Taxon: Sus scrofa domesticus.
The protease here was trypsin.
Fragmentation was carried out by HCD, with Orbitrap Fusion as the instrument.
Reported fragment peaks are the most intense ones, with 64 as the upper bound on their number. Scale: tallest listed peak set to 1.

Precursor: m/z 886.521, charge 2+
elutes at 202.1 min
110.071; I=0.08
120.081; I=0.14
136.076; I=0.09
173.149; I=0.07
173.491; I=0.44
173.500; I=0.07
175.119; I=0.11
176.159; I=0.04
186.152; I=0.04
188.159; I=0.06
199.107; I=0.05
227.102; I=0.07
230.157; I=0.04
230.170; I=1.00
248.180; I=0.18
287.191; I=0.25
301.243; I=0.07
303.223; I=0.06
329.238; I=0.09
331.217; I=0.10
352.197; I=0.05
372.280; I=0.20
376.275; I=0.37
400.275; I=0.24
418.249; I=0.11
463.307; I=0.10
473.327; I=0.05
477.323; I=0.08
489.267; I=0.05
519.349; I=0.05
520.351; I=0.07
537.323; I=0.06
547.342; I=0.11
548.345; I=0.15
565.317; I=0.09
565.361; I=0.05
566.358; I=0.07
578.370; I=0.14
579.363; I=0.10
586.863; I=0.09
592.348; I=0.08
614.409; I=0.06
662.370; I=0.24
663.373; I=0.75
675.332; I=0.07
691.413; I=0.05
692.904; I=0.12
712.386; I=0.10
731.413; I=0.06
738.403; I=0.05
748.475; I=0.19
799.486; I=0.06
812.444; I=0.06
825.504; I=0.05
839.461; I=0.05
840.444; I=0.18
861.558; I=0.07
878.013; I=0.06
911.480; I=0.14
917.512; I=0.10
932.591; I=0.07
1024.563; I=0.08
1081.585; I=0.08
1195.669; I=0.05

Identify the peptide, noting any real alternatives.
[TMT6plex]-TSFFQALGITTK[TMT6plex] (0.99)

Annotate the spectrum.
120.08 F immonium, 230.17 whole tag, 303.22 a1, 331.22 b1, 376.28 y1, 418.25 b2, 477.32 y2, 537.32 a3, 565.32 b3, 578.37 y3, 712.39 b4, 748.48 y5, 812.44 a5, 840.44 b5, 861.56 y6, 878.01 precursor-NH3(2+), 911.48 b6, 932.59 y7, 1024.56 b7, 1081.59 b8

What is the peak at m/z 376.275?
The ion observed at m/z 376.275 is y1. It represents the last residue (K), charge 1+.